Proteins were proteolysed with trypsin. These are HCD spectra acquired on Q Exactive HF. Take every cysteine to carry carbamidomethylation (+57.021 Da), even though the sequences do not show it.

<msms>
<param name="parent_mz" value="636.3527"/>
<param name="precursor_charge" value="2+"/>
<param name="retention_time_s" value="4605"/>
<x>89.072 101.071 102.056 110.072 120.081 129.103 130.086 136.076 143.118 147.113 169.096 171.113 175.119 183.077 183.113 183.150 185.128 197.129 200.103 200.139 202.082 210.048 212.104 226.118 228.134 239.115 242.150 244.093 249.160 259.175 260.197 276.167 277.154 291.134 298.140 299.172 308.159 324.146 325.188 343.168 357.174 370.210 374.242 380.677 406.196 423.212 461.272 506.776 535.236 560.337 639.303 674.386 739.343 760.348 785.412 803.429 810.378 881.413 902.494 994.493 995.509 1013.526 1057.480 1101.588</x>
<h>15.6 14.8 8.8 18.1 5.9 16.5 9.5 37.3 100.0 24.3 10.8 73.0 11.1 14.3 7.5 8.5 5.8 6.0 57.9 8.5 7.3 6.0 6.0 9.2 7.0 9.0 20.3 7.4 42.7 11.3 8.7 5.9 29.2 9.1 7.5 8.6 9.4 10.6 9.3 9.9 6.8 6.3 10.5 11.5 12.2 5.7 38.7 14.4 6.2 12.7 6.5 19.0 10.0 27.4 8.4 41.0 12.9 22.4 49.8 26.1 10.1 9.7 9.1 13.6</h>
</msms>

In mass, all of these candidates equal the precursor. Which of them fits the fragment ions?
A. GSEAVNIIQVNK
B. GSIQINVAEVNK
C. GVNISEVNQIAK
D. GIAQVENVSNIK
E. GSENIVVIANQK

Pick D, GIAQVENVSNIK. Number of matched b and y ions: 1 for A, 1 for B, 1 for C, 12 for D and 1 for E.

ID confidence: near certain
Explained peaks:
147.113 y1 +K
260.197 y2 +I
374.242 y3 +N
461.272 y4 +S
560.337 y5 +V
674.386 y6 +N
803.429 y7 +E
902.494 y8 +V
1101.588 y10 +AQ
171.113 b2 +GI
242.150 b3 +A
370.210 b4 +Q
129.103 y1-H2O
130.086 y1-NH3
785.412 y7-H2O
1013.526 y9-NH3
506.776 y9-H2O++
994.493 b10-H2O
143.118 a2
185.128 int(IA)
200.103 int(AQ)
200.139 int(QV-CO)
202.082 int(SN)
228.134 int(QV)
244.093 int(EN)
299.172 int(AQV)
101.071 imm(Q)
102.056 imm(E)
Likely also present: NPIVWHTPAEPQESGDK [z=3] - b2 212.104, b3 325.188, y4 406.196, y5 535.236, y7 760.348, y10 1057.480